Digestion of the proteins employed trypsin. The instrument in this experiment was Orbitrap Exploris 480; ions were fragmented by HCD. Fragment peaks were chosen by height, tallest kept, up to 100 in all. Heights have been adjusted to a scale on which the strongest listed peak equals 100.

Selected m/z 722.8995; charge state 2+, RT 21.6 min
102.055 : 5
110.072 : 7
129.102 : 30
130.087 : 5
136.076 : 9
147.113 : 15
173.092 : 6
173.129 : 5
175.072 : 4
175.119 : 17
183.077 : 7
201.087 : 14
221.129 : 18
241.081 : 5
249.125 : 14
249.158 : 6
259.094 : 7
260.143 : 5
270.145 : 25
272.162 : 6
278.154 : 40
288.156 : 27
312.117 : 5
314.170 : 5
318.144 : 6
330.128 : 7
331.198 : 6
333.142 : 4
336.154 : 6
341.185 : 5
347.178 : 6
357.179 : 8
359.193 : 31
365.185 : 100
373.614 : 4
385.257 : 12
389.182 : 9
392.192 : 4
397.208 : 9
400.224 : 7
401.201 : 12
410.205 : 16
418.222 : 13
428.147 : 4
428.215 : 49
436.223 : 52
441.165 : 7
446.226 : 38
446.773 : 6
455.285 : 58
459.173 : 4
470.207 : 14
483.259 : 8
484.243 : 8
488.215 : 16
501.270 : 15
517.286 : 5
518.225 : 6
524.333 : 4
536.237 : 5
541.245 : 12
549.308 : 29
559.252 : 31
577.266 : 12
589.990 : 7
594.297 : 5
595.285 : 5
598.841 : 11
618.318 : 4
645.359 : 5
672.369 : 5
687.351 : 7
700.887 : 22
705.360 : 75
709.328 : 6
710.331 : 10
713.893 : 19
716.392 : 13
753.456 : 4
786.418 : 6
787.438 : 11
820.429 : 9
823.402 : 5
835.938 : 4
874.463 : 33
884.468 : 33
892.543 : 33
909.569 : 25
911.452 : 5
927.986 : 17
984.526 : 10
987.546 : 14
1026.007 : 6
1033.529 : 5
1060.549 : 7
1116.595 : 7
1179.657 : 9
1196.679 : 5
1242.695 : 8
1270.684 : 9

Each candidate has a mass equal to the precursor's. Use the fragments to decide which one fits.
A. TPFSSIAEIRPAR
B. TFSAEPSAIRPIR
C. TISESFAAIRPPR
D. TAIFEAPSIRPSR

Select B (TFSAEPSAIRPIR).

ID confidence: confident
Ion assignments: 102.055 is immonium E, 175.119 is y1+, 221.129 is a2+, 249.125 is b2+, 272.162 is internal SAI, 318.144 is b3-H2O+, 336.154 is b3+, 385.257 is y3+, 389.182 is b4-H2O+, 446.773 is y8-NH3++, 455.285 is y8++, 518.225 is b5-H2O+, 524.333 is y4-NH3+, 536.237 is b5+, 598.841 is y11++, 672.369 is y12++, 713.893 is prec-H2O++, 892.543 is y8-NH3+, 909.569 is y8+, 1060.549 is b10+, 1179.657 is y11-NH3+, 1196.679 is y11+, 1242.695 is a12+, 1270.684 is b12+